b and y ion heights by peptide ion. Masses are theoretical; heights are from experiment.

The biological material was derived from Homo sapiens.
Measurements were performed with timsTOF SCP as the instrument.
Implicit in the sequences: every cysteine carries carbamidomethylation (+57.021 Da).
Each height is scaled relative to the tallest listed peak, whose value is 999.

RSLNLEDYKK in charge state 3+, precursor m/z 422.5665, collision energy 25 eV
[
(244.140 602) b2
(275.208 473) y2
(357.224 559) b3
(398.216 774) y6²⁺
(438.271 62) y3
(471.267 999) b4
(553.298 574) y4
(584.351 875) b5
(682.341 774) y5
(713.394 397) b6
(795.425 454) y6
(828.421 359) b7
(991.484 234) b8
]

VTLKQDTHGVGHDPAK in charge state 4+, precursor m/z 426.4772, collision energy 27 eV
[
(315.203 688) y3
(362.193 880) y7²⁺
(390.704 999) y8²⁺
(430.230 784) y4
(567.289 437) y5
(695.347 910) y13²⁺
(780.400 666) y8
(980.516 363) b9
(1603.819 67) y15
]

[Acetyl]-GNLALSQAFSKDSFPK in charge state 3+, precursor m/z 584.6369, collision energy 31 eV
[
(327.166 999) b3
(398.203 771) b4
(511.287 386) b5
(577.796 463) y10²⁺
(677.854 883) y12²⁺
(713.372 667) y13²⁺
]

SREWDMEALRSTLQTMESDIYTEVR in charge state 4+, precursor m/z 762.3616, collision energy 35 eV
[
(403.230 460) y3
(504.278 564) y4
(637.801 552) b10²⁺
(667.341 576) y5
(672.311 509) y11²⁺
(681.317 741) b11²⁺
(736.340 643) y12²⁺
(780.425 680) y6
(788.383 276) b13²⁺
(843.406 877) y14²⁺
(852.412 729) b14²⁺
(895.452 509) y7
(902.936 300) b15²⁺
(968.456 999) b16²⁺
(982.484 343) y8
(1111.527 760) y9
(1134.007 227) b19²⁺
]

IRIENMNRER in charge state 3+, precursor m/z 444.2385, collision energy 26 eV
[
(304.162 553) y2
(313.685 537) b5²⁺
(379.205 569) b6²⁺
(383.277 553) b3
(410.198 542) y6²⁺
(460.263 542) y3
(474.719 771) y7²⁺
(512.319 999) b4
(514.277 792) b8²⁺
(531.261 590) y8²⁺
(574.306 707) y4
(578.798 728) b9²⁺
(626.362 739) b5
(757.403 287) b6
(871.445 271) b7
(948.432 356) y7
]

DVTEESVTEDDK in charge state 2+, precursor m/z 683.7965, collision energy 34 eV
[
(262.140 389) y2
(377.167 992) y3
(506.209 624) y4
(574.235 470) b5
(607.257 543) y5
(661.268 999) b6
(706.325 757) y6
(760.336 301) b7
(793.357 536) y7
(861.384 507) b8
(1051.443 294) y9
(1152.490 455) y10
]

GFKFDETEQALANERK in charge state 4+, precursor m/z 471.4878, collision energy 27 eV
[
(303.214 386) y2
(309.172 338) y5²⁺
(333.192 307) b3
(365.714 613) y6²⁺
(401.233 455) y7²⁺
(432.257 327) y3
(465.262 469) y8²⁺
(480.261 427) b4
(529.783 358) y9²⁺
(546.299 310) y4
(577.262 214) b10²⁺
(595.287 165) b5
(617.337 999) y5
(702.342 382) y12²⁺
(724.330 338) b6
(730.421 155) y6
(801.458 334) y7
(825.378 155) b7
(929.516 176) y8
]

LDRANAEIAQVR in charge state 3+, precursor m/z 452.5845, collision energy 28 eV
[
(385.219 38) b3
(402.246 194) y3
(473.283 999) y4
(564.318 258) y10²⁺
(570.299 165) b5
(586.367 687) y5
(621.831 325) y11²⁺
(641.337 210) b6
(715.410 229) y6
(770.379 280) b7
]

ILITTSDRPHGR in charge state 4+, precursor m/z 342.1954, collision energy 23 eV
[
(311.680 603) y5²⁺
(412.710 496) y7²⁺
(463.234 999) y8²⁺
(466.252 650) y4
(513.757 845) y9²⁺
(570.299 657) y10²⁺
(737.380 597) y6
]

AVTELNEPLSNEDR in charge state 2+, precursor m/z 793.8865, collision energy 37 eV
[
(290.146 500) y2
(401.203 999) b4
(514.287 888) b5
(533.231 542) y4
(620.263 530) y5
(628.330 512) b6
(733.348 160) y6
(757.373 703) b7
(830.400 555) y7
(959.443 469) y8
(967.509 136) b9
(1073.486 721) y9
(1315.612 216) y11
(1416.660 426) y12
]

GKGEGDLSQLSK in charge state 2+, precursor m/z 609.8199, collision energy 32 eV
[
(234.145 681) y2
(243.145 636) b3
(347.229 751) y3
(372.188 999) b4
(429.209 617) b5
(475.287 433) y4
(544.236 484) b6
(562.320 592) y5
(657.320 554) b7
(675.404 623) y6
(744.352 458) b8
(790.430 407) y7
(847.452 757) y8
(872.411 369) b9
(976.495 815) y9
(985.495 395) b10
(1033.516 522) y10
(1072.527 484) b11
]

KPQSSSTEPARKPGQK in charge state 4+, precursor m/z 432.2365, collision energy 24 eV
[
(275.171 700) y2
(354.214 626) b3
(392.743 155) y7²⁺
(429.246 454) y4
(441.246 500) b4
(441.269 999) y8²⁺
(471.730 471) b9²⁺
(505.791 678) y9²⁺
(528.278 482) b5
(556.315 379) y10²⁺
(557.341 545) y5
(599.831 494) y11²⁺
(615.310 310) b6
(643.347 477) y12²⁺
(716.357 339) b7
(784.479 373) y7
(845.400 379) b8
(881.532 488) y8
]